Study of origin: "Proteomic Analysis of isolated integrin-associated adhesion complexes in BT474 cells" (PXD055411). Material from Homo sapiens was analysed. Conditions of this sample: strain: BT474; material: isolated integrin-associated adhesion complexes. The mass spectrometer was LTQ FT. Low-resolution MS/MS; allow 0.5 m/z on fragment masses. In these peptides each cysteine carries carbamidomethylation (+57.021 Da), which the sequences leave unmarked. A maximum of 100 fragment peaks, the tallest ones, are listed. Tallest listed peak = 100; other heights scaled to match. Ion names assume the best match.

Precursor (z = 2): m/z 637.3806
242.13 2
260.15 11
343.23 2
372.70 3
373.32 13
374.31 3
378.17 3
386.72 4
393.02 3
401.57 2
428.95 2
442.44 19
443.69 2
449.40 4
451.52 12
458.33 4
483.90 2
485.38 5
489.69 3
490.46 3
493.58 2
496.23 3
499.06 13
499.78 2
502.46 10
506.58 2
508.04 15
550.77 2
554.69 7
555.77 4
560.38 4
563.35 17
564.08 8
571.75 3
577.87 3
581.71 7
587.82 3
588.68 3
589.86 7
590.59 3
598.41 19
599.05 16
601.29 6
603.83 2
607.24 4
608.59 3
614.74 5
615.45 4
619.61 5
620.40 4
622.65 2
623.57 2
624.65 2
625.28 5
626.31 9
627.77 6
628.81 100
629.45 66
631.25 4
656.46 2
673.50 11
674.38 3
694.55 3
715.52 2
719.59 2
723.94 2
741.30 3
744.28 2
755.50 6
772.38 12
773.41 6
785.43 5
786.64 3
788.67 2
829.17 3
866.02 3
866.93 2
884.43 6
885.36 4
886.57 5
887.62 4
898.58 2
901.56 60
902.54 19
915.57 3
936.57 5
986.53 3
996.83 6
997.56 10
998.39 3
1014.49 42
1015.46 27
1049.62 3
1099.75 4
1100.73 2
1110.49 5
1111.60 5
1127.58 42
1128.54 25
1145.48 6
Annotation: y2 +LK (260.15); y3 +L (373.32); b9 (901.56); b10 +L (1014.49); b11 +L (1127.58); b9-NH3 (884.43); b10-NH3 (997.56); b10^2 or y10-H2O^2 (508.04); precursor-H2O^2 (628.81); y3 isotope (374.31); b9 isotope (902.54); b10-NH3 isotope (998.39); b10 isotope (1015.46)
Proposed sequence: KP[+15.9949]AAGFLP[+15.9949]SLLK (confidence 35%)
Observed mass: 1272.747 Da